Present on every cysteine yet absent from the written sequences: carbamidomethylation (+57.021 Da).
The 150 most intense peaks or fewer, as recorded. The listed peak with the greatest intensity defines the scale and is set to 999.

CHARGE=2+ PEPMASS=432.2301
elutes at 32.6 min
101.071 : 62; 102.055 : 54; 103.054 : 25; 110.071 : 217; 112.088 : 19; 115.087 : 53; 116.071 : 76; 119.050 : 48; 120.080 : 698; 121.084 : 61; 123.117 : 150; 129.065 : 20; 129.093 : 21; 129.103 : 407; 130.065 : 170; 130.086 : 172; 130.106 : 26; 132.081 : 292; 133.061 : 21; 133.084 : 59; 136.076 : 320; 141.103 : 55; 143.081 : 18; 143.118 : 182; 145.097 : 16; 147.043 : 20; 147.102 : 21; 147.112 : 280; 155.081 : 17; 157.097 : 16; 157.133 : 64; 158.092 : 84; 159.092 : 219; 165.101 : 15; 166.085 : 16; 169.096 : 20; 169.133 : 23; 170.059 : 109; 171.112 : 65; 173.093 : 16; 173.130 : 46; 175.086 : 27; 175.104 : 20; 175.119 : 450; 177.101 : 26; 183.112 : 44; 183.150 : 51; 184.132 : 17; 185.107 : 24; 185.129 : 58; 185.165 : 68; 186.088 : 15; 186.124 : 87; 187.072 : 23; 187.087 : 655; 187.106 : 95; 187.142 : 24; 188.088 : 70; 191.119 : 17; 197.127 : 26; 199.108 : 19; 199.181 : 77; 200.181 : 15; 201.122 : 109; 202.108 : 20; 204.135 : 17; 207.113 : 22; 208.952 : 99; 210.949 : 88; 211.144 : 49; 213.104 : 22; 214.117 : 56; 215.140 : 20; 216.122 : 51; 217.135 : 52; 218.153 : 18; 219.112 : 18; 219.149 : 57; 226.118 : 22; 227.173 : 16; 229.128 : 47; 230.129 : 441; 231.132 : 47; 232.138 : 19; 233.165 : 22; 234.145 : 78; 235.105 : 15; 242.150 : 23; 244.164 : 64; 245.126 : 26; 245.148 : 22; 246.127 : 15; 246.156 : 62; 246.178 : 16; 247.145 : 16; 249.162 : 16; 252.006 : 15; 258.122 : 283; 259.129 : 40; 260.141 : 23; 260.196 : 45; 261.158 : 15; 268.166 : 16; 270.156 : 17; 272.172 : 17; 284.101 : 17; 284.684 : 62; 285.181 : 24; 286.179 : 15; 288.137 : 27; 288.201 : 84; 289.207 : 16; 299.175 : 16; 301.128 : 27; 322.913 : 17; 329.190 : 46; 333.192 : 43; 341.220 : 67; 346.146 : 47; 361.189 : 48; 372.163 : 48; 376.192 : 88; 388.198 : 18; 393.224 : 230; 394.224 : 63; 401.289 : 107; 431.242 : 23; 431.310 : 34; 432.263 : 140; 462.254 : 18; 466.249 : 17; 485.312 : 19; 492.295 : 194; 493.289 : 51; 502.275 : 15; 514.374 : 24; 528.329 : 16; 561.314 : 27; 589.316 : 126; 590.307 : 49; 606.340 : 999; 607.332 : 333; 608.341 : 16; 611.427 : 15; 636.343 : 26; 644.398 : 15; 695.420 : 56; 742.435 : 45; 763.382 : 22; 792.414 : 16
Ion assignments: 112.088 immonium R-NH3, 120.080 immonium F, 121.084 immonium F isotope, 158.092 y1-NH3, 159.092 immonium W, 175.119 y1, 229.128 y2-NH3, 230.129 a2, 231.132 a2 isotope, 246.156 y2, 258.122 b2, 259.129 b2 isotope, 361.189 NVF internal, 372.163 b3, 376.192 y3-NH3, 388.198 y6-NH3++, 393.224 y3, 394.224 y3 isotope, 492.295 y4, 589.316 y5-NH3, 606.340 y5, 792.414 y6
Match: AWNVFAR, high
PTMs: none; Formula: C41H58N12O9; Theoretical neutral mass: 862.4450 Da; Mass error: +0.8 ppm; Cleavages seen: 6 of 6; Observed mass: 862.446 Da

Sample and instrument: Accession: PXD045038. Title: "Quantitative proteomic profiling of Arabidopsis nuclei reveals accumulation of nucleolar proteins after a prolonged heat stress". Material from Arabidopsis thaliana was analysed. Recorded for this sample: strain: Col-0; material: seedling nuclei; time: 15-day-old seedlings; medium: MS medium with 1% sucrose; extract: nuclear protein extract. Protease: trypsin. For these measurements the instrument was Q Exactive Plus.